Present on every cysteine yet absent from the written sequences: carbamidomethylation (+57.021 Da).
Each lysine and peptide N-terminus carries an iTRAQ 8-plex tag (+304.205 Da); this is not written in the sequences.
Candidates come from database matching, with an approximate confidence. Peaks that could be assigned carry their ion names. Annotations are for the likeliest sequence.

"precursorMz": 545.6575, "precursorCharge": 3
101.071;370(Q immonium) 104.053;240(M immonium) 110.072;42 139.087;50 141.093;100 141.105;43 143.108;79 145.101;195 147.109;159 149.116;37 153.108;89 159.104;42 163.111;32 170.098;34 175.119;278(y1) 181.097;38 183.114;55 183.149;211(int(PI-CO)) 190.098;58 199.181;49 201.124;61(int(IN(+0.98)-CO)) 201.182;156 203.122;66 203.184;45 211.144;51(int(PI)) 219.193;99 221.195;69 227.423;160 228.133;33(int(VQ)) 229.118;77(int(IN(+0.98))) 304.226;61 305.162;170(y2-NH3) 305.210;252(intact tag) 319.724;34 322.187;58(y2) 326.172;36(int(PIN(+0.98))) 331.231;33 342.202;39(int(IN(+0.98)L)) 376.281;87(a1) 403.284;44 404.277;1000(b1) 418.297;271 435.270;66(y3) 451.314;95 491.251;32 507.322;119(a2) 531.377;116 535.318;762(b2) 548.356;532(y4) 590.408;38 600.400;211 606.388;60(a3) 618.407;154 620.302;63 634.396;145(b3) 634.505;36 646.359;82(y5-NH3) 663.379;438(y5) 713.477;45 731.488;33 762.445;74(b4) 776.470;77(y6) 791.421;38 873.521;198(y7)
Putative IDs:
#1 VMVQPIN(+0.98)LIFR (high)
Modifications: deamidation on N7; Elemental formula: C69[13C]7H127N18[15N]O18S; Precursor error: -1.6 ppm; Intensity explained: 65%; Precursor neutral mass: 1633.951 Da; Stretches of unproven order: none

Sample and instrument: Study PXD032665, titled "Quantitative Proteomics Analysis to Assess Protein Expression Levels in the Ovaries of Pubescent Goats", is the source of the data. The material is from Capra hircus. Sample details: strain: Anhui white goat; material: ovary; itraq mix: prepubertal and pubertal ovaries. The digest was prepared with trypsin. Analysis was carried out on Q Exactive HF.